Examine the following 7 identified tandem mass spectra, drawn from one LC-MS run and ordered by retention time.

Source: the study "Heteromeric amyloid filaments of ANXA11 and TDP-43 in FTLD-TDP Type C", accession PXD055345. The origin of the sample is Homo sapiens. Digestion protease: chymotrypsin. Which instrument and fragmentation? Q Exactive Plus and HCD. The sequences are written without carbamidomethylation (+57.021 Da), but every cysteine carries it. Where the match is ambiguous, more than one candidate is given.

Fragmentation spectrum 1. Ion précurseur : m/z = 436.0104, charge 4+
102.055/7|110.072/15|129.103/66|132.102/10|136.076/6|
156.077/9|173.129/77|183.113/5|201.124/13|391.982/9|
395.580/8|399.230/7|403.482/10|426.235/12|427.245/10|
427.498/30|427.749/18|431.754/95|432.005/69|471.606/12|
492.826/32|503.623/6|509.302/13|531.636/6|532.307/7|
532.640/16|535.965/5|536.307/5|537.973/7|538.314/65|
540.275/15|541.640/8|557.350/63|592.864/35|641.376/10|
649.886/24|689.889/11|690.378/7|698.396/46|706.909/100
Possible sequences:
  KSINNAEKRGKRQVL [0.99]
PTMs: none
Formula: C73H133N27O22
Error: +0.4 ppm
Residues the ladder does not order: K8-V14
Ion assignments: y1 = 132.102; y8++ = 492.826; y9++ = 557.350; y10++ = 592.864; y10+++ = 395.580; y11++ = 649.886; y12++ = 706.909; y12+++ = 471.606; y13+++ = 509.302; y14+++ = 538.314; y11-NH3++ = 641.376; y12-NH3++ = 698.396; b4-NH3 = 426.235; b5-NH3 = 540.275; precursor-NH3++++ = 431.754; int. SI-CO = 173.129; int. SI-H2O = 183.113; int. SI = 201.124; imm(E) = 102.055; precursor-NH3++++ M+1 = 432.005

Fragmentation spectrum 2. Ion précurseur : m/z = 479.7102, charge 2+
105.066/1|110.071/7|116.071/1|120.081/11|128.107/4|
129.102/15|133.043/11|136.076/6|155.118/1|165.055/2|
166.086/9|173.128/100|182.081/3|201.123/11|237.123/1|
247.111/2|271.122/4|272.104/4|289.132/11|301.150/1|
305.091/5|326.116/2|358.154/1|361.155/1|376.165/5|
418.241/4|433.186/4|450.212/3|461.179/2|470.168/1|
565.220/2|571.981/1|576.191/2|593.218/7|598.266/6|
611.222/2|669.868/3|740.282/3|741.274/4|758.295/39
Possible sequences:
  SICKSGCF [0.99]
PTMs: only the fixed ones
Formula: C39H63N11O13S2
Error: +1.1 ppm
Residues the ladder does not order: S1-I2, S5-G6
Ion assignments: y1 = 166.086; y2 = 326.116; y4 = 470.168; y5 = 598.266; y6 = 758.295; b2 = 201.123; b3 = 361.155; y6-H2O = 740.282; y6-NH3 = 741.274; a2 = 173.128; int. CK = 289.132; int. SGC = 305.091; int. CKS-H2O = 358.154; int. CKS = 376.165; int. CKSG = 433.186; imm(F) = 120.081; imm(C(cam)) = 133.043

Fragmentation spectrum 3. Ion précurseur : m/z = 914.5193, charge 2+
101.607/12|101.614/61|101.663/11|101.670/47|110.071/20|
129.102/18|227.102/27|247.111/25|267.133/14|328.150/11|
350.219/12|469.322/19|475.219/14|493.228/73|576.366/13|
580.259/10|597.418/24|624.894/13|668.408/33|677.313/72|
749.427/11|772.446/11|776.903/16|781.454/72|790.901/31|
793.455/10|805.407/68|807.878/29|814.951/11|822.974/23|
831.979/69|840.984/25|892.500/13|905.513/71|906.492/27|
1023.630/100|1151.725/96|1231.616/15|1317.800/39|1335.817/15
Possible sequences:
  AKIRKPTLDKPSPETF [0.99]
PTMs: none
Formula: C83H138N22O24
Error: -0.8 ppm
Residues the ladder does not order: A1-K2, I3-R4, P6-D9, P13-E14
Ion assignments: y2 = 267.133; y4 = 493.228; y5 = 580.259; y6 = 677.313; y7 = 805.407; y11 = 1231.616; y14++ = 814.951; b4 = 469.322; b5 = 597.418; b9 = 1023.630; b10 = 1151.725; b10++ = 576.366; b11++ = 624.894; b12 = 1335.817; b12++ = 668.408; b14++ = 781.454; b15++ = 831.979; y4-H2O = 475.219; b12-H2O = 1317.800; b14-H2O++ = 772.446; b15-H2O++ = 822.974; precursor-H2O++ = 905.513; int. PE = 227.102; int. PET = 328.150

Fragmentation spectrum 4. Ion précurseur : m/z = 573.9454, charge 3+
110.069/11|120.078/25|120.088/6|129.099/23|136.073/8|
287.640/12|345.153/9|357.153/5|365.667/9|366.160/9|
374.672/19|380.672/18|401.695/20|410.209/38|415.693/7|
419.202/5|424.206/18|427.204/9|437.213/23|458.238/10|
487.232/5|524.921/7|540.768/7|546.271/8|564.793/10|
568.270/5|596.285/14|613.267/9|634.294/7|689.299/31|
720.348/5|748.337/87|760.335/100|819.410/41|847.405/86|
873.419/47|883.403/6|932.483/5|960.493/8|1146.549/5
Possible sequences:
  FDRQSNVIADHRDF [0.99]
PTMs: none
Formula: C74H110N24O24
Error: +1.1 ppm
Residues the ladder does not order: D2-R3, Q4-S5, R12-F14
Ion assignments: y3 = 437.213; y4++ = 287.640; y5 = 689.299; y5++ = 345.153; y6 = 760.335; y6++ = 380.672; y7 = 873.419; y13+++ = 524.921; b3 = 419.202; b5 = 634.294; b6 = 748.337; b6++ = 374.672; b7 = 847.405; b7++ = 424.206; b8 = 960.493; b10 = 1146.549; b6-H2O++ = 365.667; b6-NH3++ = 366.160; b7-NH3++ = 415.693; a7 = 819.410; precursor-NH3+++ = 568.270; imm(H) = 110.069

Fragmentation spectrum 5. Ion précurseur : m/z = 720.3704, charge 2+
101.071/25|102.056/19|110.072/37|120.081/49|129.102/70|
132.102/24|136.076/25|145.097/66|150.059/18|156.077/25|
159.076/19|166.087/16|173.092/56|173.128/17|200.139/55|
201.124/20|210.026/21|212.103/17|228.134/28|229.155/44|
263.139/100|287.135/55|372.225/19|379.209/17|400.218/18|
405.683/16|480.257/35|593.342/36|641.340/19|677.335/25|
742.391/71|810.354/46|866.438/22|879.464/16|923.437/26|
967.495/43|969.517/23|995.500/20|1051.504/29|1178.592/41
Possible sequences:
  HLQAACEIQVSAL [0.90]
PTMs: only the fixed ones
Formula: C61H102N18O20S
Error: +1.7 ppm
Residues the ladder does not order: H1-Q3, A4-E7, V10-A12
Ion assignments: y1 = 132.102; b3 = 379.209; b7 = 810.354; b7++ = 405.683; b8 = 923.437; b9 = 1051.504; y7-NH3 = 742.391; imm(Q) = 101.071; imm(E) = 102.056; imm(H) = 110.072

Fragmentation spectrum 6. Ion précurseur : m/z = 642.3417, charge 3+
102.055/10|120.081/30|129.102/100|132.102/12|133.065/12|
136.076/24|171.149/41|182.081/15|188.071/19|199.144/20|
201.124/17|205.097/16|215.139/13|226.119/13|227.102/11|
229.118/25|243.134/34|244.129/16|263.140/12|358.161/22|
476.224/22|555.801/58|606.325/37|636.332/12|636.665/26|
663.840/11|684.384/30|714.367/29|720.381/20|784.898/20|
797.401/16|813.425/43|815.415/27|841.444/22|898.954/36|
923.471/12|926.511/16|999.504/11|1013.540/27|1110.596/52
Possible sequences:
  KDLELDTPSIEKRFAY [0.99]
PTMs: none
Formula: C87H137N21O28
Error: +4.7 ppm
Residues the ladder does not order: K12-A15
Ion assignments: y1 = 182.081; y5 = 684.384; y6 = 813.425; y7 = 926.511; y8 = 1013.540; y9 = 1110.596; y9++ = 555.801; y10++ = 606.325; y11++ = 663.840; y12++ = 720.381; y13++ = 784.898; y14++ = 841.444; y15++ = 898.954; b2 = 244.129; b6 = 714.367; b7 = 815.415; b9 = 999.504; b2-H2O = 226.119; b2-NH3 = 227.102; b7-H2O = 797.401; precursor-H2O+++ = 636.332; precursor-NH3+++ = 636.665; int. SI = 201.124; int. LE-CO = 215.139; int. DL = 229.118; int. LE = 243.134; int. DLE = 358.161; imm(E) = 102.055; imm(F) = 120.081; imm(Y) = 136.076

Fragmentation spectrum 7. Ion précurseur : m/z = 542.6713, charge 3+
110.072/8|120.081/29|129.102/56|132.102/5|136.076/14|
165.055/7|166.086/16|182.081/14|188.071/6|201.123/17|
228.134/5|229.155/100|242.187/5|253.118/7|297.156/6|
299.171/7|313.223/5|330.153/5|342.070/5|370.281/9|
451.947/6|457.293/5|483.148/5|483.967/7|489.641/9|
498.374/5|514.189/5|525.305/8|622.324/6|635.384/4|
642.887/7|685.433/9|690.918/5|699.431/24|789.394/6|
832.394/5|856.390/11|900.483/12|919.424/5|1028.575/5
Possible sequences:
  KKLKPGLEKDFLPL [0.90]
PTMs: none
Formula: C78H132N18O19
Error: +0.3 ppm
Residues the ladder does not order: P5-F11
Ion assignments: y1 = 132.102; y2 = 229.155; b2++ = 129.102; b3 = 370.281; b4 = 498.374; b11++ = 642.887; b12++ = 699.431; b12-NH3++ = 690.918; int. KL = 242.187; int. PGLEK = 525.305; imm(F) = 120.081